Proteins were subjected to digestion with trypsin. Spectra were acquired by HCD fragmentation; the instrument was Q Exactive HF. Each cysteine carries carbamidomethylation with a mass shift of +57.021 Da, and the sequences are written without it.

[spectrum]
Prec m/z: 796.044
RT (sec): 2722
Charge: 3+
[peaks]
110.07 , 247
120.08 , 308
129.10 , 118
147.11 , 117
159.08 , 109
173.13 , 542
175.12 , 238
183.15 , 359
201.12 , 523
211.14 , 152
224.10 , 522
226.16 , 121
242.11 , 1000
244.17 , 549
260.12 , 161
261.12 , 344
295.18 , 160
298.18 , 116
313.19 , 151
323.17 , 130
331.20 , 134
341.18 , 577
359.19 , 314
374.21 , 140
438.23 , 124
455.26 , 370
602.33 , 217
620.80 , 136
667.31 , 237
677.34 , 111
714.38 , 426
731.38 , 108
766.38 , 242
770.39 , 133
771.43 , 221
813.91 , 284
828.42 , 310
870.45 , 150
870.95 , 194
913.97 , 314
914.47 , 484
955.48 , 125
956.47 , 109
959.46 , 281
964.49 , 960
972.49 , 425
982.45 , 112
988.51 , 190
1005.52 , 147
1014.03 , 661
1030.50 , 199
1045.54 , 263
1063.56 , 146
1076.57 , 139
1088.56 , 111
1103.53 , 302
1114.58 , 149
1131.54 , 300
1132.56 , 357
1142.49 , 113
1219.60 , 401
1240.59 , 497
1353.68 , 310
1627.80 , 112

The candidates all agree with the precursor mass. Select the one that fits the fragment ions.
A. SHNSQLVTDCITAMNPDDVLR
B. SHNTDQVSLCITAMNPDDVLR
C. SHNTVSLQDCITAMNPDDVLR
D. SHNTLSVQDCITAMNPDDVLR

The peptide is SHNSQLVTDCITAMNPDDVLR (A).

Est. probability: 0.99
Fragment ions: immonium H = 110.07; y1 = 175.12; b6 = 667.31; y6 = 714.38; b7 = 766.38; y7 = 828.42; y8 = 959.46; b9 = 982.45; y9 = 1030.50; y10 = 1131.54; b10 = 1142.49
Another precursor seems to contribute: GTTVVTSLSSVLHDEKEFPNPK (3+, m/z 795.75): y1 = 147.11; b2 = 159.08; y2 = 244.17; b3 = 260.12; b4 = 359.19; y4 = 455.26; y5 = 602.33; y6 = 731.38; y9 = 1103.53; y10 = 1240.59; y11 = 1353.68